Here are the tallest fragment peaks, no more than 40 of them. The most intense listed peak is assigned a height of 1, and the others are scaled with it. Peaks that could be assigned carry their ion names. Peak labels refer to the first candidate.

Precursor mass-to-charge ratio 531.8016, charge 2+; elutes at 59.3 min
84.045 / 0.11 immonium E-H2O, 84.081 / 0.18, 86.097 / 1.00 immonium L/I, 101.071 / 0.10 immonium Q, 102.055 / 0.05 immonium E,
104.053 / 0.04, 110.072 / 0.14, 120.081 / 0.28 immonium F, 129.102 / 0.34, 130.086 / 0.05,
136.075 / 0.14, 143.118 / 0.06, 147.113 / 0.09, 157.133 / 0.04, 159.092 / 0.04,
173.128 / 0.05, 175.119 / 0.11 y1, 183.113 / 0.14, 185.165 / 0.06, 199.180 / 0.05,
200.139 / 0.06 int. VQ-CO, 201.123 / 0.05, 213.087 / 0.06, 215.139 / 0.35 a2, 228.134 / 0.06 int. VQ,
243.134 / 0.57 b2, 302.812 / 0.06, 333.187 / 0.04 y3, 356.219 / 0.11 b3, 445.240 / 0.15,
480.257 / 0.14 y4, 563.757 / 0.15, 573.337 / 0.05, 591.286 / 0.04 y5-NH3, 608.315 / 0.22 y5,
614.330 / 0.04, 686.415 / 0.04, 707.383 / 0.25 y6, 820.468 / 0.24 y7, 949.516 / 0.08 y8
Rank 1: IEIVQFASR
Match confidence: very strong
PTMs: none
Theoretical neutral mass: 1061.5869 Da
Precursor mass error: +1.6 ppm
Explained intensity: 65%
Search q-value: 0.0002
Protein: Mediator of RNA polymerase II transcription subunit 14 (Med14, A2ABV5)
Protein positions: 89-97
Protein's organism: Mus musculus
Neutral mass: 1061.589 Da

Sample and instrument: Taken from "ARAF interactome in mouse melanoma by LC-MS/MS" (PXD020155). The sample material stems from Mus musculus. The proteins had been digested by trypsin. Instrument and fragmentation method: Q Exactive HF-X, HCD.